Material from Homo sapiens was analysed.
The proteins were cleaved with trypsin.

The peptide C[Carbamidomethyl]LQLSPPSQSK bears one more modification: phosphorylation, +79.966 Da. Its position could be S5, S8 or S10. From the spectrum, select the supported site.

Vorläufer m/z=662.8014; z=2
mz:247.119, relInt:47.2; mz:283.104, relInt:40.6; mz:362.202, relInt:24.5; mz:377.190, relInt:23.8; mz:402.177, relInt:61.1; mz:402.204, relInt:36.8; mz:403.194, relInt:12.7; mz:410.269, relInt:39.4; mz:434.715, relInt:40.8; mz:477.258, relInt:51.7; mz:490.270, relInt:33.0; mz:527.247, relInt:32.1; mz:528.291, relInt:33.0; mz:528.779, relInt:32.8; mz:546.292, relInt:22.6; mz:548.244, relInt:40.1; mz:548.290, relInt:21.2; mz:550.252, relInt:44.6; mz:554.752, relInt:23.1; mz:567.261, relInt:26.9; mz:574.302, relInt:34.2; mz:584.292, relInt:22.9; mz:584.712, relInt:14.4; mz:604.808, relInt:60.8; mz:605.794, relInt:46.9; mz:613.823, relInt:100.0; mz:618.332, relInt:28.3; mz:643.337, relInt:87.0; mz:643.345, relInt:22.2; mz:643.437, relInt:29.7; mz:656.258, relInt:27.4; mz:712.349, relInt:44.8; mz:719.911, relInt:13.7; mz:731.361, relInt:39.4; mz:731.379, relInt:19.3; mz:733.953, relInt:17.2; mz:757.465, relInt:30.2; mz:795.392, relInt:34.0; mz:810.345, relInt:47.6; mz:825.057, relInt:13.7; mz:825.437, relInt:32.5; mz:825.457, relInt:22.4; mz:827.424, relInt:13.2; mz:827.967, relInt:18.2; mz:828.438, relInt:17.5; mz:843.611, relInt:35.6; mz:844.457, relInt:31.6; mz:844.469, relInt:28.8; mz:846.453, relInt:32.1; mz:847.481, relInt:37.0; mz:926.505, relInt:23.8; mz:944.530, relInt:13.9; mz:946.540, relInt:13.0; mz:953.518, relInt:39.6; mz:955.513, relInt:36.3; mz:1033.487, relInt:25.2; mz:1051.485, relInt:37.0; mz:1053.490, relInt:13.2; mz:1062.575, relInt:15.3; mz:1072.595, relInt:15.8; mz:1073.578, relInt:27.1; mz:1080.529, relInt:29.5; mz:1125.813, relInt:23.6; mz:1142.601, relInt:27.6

Checked against y5 at 546.292 and y6 at 643.345: S5 fits, no fit for S8. What is seen for y3 at 362.202, y5 at 546.292 and y6 at 643.345 fits S5 and does not fit S10. The modification is assigned to S5: C[Carbamidomethyl]LQLS[Phospho]PPSQSK.

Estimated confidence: 99%
Ions assigned:
  362.202 y3
  402.177 b3
  477.258 y9-H3PO4^2
  546.292 y5
  584.292 b5-H3PO4
  613.823 prec-H3PO4^2
  643.345 y6
  810.345 y7
  825.437 y8-H3PO4
  953.518 y9-H3PO4
  1033.487 y9-H2O
  1051.485 y9
  1080.529 b10-H3PO4